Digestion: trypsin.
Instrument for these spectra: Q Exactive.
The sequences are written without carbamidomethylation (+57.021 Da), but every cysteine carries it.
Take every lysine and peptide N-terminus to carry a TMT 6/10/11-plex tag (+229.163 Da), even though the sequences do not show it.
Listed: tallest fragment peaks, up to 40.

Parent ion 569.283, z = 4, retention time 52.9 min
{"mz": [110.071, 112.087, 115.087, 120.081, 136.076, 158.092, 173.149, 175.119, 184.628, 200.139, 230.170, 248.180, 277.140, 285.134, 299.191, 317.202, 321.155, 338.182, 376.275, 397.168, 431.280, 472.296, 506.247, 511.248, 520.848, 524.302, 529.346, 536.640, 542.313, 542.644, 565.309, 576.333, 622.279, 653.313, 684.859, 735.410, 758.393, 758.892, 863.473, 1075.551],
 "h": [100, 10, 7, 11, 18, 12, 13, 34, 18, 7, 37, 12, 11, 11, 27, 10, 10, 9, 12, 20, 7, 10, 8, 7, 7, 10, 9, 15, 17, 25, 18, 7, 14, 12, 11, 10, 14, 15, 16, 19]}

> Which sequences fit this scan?
S(ph)PQHFHRPDQGINIYR (prob. 99%)

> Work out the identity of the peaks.
immonium H = 110.071, immonium R-17 = 112.087, immonium F = 120.081, immonium Y = 136.076, y1-17 = 158.092, y1 = 175.119, intact tag = 230.170, int HF = 285.134, y2-17 = 321.155, y2 = 338.182, b1 = 397.168, int HRPD = 506.247, int PDQGI = 511.248, b3-98 = 524.302, y4 = 565.309, b3 = 622.279, y11^2 = 684.859, y6 = 735.410, y12^2 = 758.393, y12^2 isotope = 758.892, y7 = 863.473, y9 = 1075.551